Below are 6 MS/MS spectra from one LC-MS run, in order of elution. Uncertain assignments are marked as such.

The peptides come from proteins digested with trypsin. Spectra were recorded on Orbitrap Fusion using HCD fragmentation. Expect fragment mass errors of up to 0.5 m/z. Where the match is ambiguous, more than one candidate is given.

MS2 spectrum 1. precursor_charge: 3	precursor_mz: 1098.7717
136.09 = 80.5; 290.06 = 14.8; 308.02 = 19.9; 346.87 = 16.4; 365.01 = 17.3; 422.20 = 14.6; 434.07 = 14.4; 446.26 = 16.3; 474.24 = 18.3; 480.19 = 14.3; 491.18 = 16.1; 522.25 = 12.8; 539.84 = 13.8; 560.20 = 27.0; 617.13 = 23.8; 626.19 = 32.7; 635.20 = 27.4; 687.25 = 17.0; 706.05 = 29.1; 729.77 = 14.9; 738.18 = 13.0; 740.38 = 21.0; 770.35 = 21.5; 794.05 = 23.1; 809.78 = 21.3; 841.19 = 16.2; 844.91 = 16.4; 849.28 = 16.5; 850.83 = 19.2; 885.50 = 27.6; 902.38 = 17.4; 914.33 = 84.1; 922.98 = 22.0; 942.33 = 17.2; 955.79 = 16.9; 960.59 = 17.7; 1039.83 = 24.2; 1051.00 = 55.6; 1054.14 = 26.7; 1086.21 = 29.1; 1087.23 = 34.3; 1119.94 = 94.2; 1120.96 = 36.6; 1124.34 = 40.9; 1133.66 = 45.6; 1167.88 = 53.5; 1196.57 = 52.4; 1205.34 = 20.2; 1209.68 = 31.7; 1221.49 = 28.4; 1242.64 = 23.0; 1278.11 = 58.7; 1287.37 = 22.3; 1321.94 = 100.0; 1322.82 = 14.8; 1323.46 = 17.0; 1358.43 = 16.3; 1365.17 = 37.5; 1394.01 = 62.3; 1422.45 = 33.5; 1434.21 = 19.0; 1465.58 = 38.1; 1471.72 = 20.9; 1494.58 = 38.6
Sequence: no peptide assigned

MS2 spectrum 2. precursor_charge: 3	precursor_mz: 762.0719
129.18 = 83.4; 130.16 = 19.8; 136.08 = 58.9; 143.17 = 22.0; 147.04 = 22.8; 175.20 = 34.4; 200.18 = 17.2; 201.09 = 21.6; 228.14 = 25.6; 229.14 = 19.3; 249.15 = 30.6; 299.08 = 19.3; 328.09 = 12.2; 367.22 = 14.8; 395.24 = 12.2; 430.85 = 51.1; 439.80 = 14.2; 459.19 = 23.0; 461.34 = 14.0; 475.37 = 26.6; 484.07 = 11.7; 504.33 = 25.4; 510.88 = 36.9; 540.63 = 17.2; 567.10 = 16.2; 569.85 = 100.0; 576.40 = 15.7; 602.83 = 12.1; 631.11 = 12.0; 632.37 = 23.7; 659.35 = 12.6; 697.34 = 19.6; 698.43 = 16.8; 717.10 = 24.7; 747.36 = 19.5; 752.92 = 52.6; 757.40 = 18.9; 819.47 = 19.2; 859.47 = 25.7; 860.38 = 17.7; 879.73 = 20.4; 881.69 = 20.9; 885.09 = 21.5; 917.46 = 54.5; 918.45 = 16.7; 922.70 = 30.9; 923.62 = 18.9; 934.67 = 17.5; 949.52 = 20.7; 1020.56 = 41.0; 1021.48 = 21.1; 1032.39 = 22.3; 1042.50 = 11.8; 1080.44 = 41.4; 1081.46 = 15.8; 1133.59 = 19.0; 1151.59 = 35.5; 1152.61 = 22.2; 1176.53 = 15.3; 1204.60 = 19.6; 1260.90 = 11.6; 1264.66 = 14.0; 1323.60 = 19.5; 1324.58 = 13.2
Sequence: unidentified

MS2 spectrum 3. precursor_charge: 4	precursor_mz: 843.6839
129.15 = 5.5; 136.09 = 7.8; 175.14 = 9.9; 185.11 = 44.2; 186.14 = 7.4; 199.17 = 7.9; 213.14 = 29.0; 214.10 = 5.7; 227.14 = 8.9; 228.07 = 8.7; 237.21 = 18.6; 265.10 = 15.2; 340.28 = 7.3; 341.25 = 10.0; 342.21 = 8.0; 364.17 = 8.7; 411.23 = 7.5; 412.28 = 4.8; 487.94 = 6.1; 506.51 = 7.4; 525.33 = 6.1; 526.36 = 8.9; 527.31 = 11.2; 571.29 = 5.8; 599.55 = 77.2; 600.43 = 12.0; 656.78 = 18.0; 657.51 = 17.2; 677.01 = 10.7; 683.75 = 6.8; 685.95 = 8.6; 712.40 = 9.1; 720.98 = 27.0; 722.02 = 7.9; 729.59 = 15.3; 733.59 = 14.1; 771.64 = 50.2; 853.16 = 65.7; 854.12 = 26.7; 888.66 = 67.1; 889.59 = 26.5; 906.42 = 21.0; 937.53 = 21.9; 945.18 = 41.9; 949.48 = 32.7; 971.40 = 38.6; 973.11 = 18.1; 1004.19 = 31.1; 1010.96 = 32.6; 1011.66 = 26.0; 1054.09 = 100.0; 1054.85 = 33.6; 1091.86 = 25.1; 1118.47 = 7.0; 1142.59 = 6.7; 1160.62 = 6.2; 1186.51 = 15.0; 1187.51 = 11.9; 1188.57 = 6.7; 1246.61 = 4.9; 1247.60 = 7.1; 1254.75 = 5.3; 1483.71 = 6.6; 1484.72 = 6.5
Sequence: no peptide assigned

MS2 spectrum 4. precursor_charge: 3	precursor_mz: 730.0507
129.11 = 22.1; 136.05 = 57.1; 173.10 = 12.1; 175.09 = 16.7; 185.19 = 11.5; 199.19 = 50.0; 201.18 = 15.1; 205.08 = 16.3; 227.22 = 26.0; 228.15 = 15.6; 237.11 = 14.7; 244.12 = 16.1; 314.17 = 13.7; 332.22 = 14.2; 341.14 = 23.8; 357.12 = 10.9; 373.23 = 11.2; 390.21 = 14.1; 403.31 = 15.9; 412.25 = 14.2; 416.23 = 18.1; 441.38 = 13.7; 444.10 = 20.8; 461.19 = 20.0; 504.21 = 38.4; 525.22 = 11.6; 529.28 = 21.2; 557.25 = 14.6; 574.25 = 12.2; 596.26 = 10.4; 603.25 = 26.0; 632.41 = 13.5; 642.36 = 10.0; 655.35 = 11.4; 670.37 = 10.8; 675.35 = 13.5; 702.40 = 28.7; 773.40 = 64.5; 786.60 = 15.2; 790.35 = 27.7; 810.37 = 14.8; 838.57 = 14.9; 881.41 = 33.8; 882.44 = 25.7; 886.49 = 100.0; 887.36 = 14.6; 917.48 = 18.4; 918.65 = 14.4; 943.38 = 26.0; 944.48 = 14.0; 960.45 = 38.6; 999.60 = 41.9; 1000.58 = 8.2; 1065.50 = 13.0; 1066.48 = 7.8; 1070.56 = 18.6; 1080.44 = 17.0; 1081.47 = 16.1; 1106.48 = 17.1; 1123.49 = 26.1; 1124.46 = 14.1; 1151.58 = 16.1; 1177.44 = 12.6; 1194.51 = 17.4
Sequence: IINEPTAAALAYGLDK(+43.01)GTGNR - 90%
Modified residues: carbamylation on K16; Monoisotopic mass: 2187.1284 Da
Peak annotations:
y1 175.09
y5 504.21
y6 675.35
y7 790.35
y9 960.45
y10 1123.49
y11 1194.51
b2 227.22
b3 341.14
b8 810.37
b9 881.41
b11 1065.50
y9-NH3 943.38
y10-NH3 1106.48
a2 199.19
immonium Y 136.05
y9-NH3 iso1 944.48
b11 iso1 1066.48
y10 iso1 1124.46

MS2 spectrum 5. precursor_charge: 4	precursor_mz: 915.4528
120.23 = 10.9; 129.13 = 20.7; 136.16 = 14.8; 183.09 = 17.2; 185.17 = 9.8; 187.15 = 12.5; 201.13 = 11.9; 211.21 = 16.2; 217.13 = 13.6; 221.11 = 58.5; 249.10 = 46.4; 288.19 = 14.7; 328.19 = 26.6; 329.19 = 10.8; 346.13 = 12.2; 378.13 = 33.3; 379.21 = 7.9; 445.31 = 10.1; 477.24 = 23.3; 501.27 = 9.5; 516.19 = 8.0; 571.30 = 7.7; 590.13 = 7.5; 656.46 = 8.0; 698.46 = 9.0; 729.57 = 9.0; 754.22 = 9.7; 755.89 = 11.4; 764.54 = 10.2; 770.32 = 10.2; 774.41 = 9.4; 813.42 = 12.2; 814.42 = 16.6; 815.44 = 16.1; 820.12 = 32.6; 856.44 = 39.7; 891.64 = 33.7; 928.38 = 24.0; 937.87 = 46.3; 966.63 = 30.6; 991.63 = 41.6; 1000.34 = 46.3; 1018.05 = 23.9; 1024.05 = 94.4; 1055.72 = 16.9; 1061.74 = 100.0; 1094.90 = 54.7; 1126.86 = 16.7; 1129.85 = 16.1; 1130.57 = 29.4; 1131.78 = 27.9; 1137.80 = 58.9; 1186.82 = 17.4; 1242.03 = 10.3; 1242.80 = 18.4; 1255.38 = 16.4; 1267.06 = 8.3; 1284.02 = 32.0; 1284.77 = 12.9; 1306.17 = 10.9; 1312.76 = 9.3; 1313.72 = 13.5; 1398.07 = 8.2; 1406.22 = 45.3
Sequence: TFEVLATN(+0.98)GDTHLGGEDFDSRLINYLVEEFKK - 55% or TFEVLATNGDTHLGGEDFDSRLIN(+0.98)YLVEEFKK - 25%
Peak annotations for the first candidate:
y11^2 698.46
y13^2 820.12
y19^2 1129.85
y21^2 1255.38
y24^3 928.38
y25^3 966.63
y26^3 1000.34
y27^3 1024.05
y28^3 1061.74
y29^3 1094.90
y30^3 1137.80
b2 249.10
b3 378.13
b4 477.24
b5 590.13
b14^2 729.57
y1-H2O 129.13
b16-H2O^2 813.42
a2 221.11
y8 or y28-H2O^3 1055.72
y20^2 or y31^3 1186.82
immonium F 120.23
immonium Y 136.16
b3 iso1 379.21

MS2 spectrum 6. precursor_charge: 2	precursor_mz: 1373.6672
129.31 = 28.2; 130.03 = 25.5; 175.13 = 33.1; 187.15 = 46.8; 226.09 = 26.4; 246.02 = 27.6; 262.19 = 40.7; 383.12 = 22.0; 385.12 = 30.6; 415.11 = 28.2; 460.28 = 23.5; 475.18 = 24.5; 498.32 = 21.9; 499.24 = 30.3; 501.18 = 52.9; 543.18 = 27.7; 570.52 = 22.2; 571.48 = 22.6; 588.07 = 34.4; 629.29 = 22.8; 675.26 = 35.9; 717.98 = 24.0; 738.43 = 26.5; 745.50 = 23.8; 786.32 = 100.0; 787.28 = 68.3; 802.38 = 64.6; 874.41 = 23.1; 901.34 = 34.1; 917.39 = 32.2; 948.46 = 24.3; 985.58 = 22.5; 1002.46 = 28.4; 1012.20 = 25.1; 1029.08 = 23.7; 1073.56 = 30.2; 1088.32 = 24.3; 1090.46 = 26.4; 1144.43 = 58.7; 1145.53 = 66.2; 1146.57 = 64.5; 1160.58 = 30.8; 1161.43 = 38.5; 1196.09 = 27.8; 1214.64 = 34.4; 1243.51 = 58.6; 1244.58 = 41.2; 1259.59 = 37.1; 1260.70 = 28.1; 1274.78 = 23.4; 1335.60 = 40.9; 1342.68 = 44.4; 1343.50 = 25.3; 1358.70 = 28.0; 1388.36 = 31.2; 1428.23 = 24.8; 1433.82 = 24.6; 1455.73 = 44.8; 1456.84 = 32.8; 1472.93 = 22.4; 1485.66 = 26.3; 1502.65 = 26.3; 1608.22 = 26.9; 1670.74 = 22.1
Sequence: NMITGAAQMDGAILVVAATDGPM(+15.99)PQTR isolated at M+1 - 80%
Peak annotations:
y1 175.13
y4 501.18
y6 745.50
y7 802.38
y8 917.39
y11 1160.58
y12 1259.59
y13 1358.70
b2 246.02
b4 460.28
b6 588.07
b11 1090.46
b12 1161.43
b13 1274.78
b5-H2O 499.24
b9-NH3 901.34
b11-NH3 1073.56
b12-NH3 1144.43
y12 iso1 1260.70